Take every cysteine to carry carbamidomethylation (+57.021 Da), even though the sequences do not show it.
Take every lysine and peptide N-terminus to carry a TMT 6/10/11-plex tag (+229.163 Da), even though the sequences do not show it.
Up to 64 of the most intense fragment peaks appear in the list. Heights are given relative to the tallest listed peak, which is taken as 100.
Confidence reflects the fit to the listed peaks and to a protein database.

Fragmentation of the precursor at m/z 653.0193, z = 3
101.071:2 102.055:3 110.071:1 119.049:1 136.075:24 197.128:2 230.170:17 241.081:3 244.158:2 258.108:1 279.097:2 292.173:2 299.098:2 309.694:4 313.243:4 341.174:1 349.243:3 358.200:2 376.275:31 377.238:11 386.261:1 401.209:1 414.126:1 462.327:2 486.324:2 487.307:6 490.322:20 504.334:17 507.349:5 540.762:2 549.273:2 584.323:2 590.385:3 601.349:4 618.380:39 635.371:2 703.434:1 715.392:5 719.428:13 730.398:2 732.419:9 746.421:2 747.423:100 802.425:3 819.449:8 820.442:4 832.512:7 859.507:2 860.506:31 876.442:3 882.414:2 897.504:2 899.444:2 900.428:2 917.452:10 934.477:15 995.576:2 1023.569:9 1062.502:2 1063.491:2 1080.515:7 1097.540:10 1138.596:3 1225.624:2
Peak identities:
376.275: y1
504.334: y2
309.694: y3^2+
732.419: y4
819.449: y5
934.477: y6
1097.540: y7
549.273: y7^2+
377.238: b1
490.322: b2
618.380: b3
747.423: b4
860.506: b5
1023.569: b6
1138.596: b7
1225.624: b8
486.324: y2-H2O
487.307: y2-NH3
244.158: y2-NH3^2+
715.392: y4-NH3
358.200: y4-NH3^2+
802.425: y5-NH3
917.452: y6-NH3
1080.515: y7-NH3
540.762: y7-NH3^2+
601.349: b3-NH3
730.398: b4-NH3
349.243: a1
462.327: a2
590.385: a3
719.428: a4
832.512: a5
995.576: a6
258.108: internal-QE
279.097: internal-YN(+0.98)
101.071: imm(Q)
102.055: imm(E)
136.075: imm(Y)
230.170: intact tag
Match: FLQEIYN(+0.98)SNNQK
Probability: 98%
Elemental formula: C82[13C]8H139N19[15N]2O27
Monoisotopic mass: 1956.0358 Da
Share of listed intensity explained: 89%
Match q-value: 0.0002
From protein: Fibrinogen C-terminal domain-containing protein (FGG, A0ABI7YZQ5)
Protein positions: 135-146
Precursor neutral mass: 1956.036 Da
Order taken from the database: none

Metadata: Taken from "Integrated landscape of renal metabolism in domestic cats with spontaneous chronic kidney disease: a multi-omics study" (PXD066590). The sample was obtained from Felis catus. The digestion used trypsin. What were the spectra measured on? Orbitrap Fusion Lumos.